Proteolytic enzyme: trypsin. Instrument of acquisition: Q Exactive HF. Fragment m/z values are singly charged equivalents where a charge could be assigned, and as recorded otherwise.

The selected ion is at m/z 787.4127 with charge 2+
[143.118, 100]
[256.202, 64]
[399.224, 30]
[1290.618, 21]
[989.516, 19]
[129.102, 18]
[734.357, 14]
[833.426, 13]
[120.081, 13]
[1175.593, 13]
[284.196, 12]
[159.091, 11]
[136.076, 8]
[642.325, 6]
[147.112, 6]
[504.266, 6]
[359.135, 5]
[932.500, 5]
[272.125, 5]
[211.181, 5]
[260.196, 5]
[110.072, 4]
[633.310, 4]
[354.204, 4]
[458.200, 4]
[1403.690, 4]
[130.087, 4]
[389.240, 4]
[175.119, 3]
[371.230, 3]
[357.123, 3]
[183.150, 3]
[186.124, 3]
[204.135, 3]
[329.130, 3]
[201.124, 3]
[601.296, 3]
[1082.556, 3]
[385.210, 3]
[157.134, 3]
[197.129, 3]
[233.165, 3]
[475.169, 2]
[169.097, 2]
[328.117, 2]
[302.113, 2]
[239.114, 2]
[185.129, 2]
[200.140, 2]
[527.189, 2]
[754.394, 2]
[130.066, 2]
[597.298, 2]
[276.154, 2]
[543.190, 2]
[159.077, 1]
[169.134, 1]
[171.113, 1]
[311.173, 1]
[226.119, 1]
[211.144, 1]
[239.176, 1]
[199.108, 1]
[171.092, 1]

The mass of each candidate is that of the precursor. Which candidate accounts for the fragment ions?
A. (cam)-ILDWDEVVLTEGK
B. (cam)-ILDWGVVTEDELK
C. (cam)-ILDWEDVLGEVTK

Candidate B.

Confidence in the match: fairly confident, 90%
Labelled peaks: 147.112 (y1+), 260.196 (y2+), 389.240 (y3+), 504.266 (y4+), 633.310 (y5+), 734.357 (y6+), 833.426 (y7+), 932.500 (y8+), 989.516 (y9+), 1175.593 (y10+), 1290.618 (y11+), 171.113 (b1+), 284.196 (b2+), 399.224 (b3+), 642.325 (b5+), 129.102 (y1-H2O+), 130.087 (y1-NH3+), 143.118 (a1+), 256.202 (a2+), 371.230 (a3+), 201.124 (VT internal), 302.113 (DW internal), 359.135 (DWG internal), 475.169 (TEDE internal), 159.091 (Imm-W)